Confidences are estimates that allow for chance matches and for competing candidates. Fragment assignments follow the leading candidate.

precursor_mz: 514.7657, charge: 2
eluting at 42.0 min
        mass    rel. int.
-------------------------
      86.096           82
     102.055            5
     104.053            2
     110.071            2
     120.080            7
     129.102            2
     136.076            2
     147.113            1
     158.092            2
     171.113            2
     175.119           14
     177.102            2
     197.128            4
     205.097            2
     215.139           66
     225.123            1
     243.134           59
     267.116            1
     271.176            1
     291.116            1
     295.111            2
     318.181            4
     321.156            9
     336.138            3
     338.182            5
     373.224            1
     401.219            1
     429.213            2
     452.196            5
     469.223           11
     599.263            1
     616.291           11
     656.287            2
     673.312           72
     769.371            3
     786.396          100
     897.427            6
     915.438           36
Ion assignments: 175.12: y1; 338.18: y2; 469.22: y3; 616.29: y4; 673.31: y5; 786.40: y6; 915.44: y7; 243.13: b2; 158.09: y1-NH3; 321.16: y2-NH3; 452.20: y3-NH3; 599.26: y4-NH3; 656.29: y5-NH3; 769.37: y6-NH3; 897.43: y7-H2O; 225.12: b2-H2O; 215.14: a2; 171.11: IG internal; 177.10: GF-CO internal; 205.10: GF internal; 267.12: MY-CO internal; 295.11: MY internal; 318.18: IGF internal; 336.14: GFM internal; 86.10: immonium L/I; 102.06: immonium E; 104.05: immonium M; 120.08: immonium F; 136.08: immonium Y
Peptide call: IEIGFMYR 99%
Chemical formula: C48H73N11O12S
Error: +0.7 ppm
Bond coverage: 7 of 7

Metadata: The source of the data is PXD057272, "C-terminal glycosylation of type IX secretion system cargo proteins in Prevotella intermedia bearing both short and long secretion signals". Taxon: Prevotella intermedia ATCC 25611 = DSM 20706. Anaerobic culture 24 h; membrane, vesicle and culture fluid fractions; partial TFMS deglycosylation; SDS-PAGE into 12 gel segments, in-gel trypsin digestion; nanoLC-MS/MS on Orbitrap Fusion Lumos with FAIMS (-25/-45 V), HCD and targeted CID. Sample conditions: strain: ATCC 25611; medium: brain-heart infusion and tryptic soy broth with hemin, vitamin K and cysteine; time: 24 h growth. The proteins were cleaved with trypsin. The spectra were recorded on Orbitrap Fusion Lumos.